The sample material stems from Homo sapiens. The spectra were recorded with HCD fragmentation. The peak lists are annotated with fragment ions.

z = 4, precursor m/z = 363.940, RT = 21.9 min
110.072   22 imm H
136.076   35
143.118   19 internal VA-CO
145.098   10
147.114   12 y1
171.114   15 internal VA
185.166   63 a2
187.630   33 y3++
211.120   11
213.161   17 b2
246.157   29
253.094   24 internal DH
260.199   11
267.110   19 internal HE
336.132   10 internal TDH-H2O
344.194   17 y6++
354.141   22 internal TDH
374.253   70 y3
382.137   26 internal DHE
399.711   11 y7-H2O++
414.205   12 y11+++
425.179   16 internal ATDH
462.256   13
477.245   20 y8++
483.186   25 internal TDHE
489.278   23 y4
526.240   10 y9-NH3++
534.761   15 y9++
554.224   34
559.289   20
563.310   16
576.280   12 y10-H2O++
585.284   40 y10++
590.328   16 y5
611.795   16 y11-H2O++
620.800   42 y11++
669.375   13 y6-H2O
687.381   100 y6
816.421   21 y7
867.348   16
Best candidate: IVATDHEPTDARK
Reliability: 90%
Chemical formula: C61H101N19O22 | Theoretical neutral mass: 1451.7369 Da | Explained intensity: 80% | Bonds covered: 10 of 12 | Species: Homo sapiens | Observed mass: 1451.731 Da | Stretches of unproven order: I1-V2, A11-R12